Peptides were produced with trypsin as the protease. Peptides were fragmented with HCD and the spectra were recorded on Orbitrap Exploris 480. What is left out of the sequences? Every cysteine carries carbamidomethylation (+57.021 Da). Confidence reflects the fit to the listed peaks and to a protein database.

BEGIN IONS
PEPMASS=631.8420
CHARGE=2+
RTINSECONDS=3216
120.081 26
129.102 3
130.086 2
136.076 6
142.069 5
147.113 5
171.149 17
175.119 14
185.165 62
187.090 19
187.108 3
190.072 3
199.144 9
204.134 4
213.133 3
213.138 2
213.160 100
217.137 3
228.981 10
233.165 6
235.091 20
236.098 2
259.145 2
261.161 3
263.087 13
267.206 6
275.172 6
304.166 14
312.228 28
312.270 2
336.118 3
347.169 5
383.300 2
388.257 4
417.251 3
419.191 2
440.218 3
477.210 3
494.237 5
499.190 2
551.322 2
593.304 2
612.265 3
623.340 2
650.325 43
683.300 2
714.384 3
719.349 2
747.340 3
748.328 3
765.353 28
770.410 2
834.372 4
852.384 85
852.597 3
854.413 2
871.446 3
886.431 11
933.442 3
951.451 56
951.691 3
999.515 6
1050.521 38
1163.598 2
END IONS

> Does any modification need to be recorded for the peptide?
Yes - deamidation on N6.

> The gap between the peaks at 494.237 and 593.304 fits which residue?
The separation is 99.067, consistent with valine (V) at residue mass 99.068.

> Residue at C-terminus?
Arginine, written R.

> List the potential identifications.
VLVVSN[Deamidated]GVFGDR
Est. probability: 99%

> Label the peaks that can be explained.
y1+ = 175.119; y3+ = 347.169; y4+ = 494.237; y5+ = 593.304; y6+ = 650.325; y7+ = 765.353; y8+ = 852.384; y9+ = 951.451; y10+ = 1050.521; y11+ = 1163.598; b2+ = 213.160; b3+ = 312.228; y4-NH3+ = 477.210; y7-H2O+ = 747.340; y7-NH3+ = 748.328; y8-H2O+ = 834.372; y9-H2O+ = 933.442; a2+ = 185.165; internal VV-CO = 171.149; internal VS = 187.108; internal VV = 199.144; internal GVF = 304.166; internal N[Deamidated]GVF = 419.191; imm. F = 120.081

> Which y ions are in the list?
y1, y3, y4, y5, y6, y7, y8, y9, y10 and y11.

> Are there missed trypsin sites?
Zero missed sites.